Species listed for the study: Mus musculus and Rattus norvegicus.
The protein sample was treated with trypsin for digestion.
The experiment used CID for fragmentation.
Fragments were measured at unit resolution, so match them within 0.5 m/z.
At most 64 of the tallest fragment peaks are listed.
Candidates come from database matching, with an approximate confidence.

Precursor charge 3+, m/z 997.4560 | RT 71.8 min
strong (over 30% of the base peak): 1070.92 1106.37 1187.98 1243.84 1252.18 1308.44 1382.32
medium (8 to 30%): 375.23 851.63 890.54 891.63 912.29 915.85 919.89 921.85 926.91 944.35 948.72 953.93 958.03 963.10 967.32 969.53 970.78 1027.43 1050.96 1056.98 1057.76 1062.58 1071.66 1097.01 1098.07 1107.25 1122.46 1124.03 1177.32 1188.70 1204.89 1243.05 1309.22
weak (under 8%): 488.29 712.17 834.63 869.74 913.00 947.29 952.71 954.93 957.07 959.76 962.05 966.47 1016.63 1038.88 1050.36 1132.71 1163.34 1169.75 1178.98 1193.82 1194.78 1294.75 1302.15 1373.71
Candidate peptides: {"NIFLQYASTEVDGEHYMTPEDFVQ[+0.9840]R": "45%", "something unlisted": "55%"}
Fragment matches: y(23)²⁺ 1382.32; y(20)²⁺ 1187.98; y(19)²⁺ 1106.37; y(21)²⁺ 1252.18; y(18)²⁺ 1070.92; y(22)²⁺ 1308.44; y(15)²⁺ 912.29; y(17)²⁺ 1027.43; y(23)³⁺ 921.85; b(18)²⁺ 1050.96; y(21)-H2O²⁺ 1243.05; b(3) 375.23; y(20)-H2O²⁺ 1178.98; y(24)³⁺ 959.76; b(22)²⁺ 1294.75; b(4) 488.29